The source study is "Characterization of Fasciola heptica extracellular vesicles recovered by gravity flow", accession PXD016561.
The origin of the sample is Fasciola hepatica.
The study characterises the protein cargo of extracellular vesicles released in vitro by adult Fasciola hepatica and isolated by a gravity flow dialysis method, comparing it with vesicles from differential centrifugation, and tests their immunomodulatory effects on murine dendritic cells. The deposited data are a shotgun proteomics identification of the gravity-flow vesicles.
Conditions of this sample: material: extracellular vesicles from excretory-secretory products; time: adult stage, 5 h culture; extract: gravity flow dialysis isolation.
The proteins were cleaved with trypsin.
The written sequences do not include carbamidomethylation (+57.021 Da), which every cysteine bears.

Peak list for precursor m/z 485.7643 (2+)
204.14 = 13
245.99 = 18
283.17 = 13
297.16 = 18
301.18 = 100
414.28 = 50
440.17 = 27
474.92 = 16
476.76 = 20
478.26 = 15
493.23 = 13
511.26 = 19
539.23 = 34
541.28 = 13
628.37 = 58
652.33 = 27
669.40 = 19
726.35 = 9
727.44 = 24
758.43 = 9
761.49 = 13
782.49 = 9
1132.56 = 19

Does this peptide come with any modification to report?
No reportable modification.

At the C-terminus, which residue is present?
Lysine, i.e. K.

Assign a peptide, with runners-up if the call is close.
ENVDVLPGK
Posterior probability: 99%
Next best: none found

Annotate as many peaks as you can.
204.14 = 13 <unknown>
245.99 = 18 <unknown>
283.17 = 13 <unknown>
297.16 = 18 <unknown>
301.18 = 100 <y3>
414.28 = 50 <y4>
440.17 = 27 <b4-H2O>
474.92 = 16 <unknown>
476.76 = 20 <prec-H2O^2+>
478.26 = 15 <unknown>
493.23 = 13 <unknown>
511.26 = 19 <unknown>
539.23 = 34 <unknown>
541.28 = 13 <unknown>
628.37 = 58 <y6>
652.33 = 27 <b6-H2O>
669.40 = 19 <unknown>
726.35 = 9 <unknown>
727.44 = 24 <y7>
758.43 = 9 <unknown>
761.49 = 13 <unknown>
782.49 = 9 <unknown>
1132.56 = 19 <unknown>